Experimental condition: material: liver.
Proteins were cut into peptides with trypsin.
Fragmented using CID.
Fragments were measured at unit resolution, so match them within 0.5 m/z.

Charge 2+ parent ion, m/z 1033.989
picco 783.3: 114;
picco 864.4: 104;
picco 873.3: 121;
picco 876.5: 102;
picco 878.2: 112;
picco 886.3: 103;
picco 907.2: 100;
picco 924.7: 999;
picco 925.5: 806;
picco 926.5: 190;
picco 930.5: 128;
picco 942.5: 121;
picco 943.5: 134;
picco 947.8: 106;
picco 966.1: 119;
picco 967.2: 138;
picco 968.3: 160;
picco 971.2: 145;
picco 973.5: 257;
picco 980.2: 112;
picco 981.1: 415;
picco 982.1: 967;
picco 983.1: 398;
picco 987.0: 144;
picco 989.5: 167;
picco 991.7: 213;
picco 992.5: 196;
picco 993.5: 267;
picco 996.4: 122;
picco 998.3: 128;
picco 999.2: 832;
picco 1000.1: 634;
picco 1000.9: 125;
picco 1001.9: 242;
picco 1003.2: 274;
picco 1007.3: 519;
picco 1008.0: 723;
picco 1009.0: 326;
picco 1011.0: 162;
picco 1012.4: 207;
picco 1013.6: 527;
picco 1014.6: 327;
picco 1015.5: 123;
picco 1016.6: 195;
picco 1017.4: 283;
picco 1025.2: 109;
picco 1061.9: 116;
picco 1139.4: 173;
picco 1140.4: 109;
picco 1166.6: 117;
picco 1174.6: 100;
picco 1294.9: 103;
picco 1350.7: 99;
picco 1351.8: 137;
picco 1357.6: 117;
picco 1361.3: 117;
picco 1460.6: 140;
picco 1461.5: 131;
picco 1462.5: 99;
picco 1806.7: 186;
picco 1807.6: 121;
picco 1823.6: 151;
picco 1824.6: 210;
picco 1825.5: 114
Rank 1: (cam)-AGEYSVTYDGFNTFTIPK
P(correct): 35%
Runners-up: other - 65%
Assignments:
1025.2 precursor-H2O++
1139.4 y10
1140.4 y10 M+1
1806.7 b16-NH3
1807.6 b16-NH3 M+1